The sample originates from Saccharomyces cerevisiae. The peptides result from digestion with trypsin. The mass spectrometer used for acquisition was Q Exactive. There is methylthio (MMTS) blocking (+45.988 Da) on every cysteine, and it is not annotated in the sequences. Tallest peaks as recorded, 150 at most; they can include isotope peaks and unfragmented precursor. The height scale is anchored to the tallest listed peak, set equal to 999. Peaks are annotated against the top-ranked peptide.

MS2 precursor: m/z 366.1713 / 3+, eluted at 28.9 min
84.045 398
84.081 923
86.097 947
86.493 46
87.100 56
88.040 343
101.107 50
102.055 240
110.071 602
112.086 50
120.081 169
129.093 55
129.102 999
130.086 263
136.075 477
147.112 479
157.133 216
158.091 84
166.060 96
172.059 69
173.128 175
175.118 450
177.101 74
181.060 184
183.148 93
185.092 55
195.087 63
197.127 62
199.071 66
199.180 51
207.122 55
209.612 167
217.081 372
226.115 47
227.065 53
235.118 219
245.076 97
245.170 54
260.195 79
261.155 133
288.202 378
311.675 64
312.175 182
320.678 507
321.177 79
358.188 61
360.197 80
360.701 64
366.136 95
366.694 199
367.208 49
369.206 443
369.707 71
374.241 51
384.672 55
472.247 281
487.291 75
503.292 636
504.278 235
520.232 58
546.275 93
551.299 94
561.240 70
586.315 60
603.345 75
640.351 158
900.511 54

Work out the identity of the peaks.
  175.118 y1
  288.202 y2
  503.292 y4
  640.351 y5
  320.678 y5^2+
  369.206 y6^2+
  245.076 b2
  158.091 y1-17
  311.675 y5-18^2+
  360.197 y6-18^2+
  227.065 b2-18
  88.040 a1
  217.081 a2
  207.122 internal-PH-28
  235.118 internal-PH
  84.045 immonium E-18
  86.097 immonium L/I
  102.055 immonium E
  110.071 immonium H
  112.086 immonium R-17
  87.100 immonium L/I isotope
  321.177 y5^2+ isotope
  360.701 y6-18^2+ isotope
  369.707 y6^2+ isotope

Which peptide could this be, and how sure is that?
{"DEDPHSQIR": "secure"}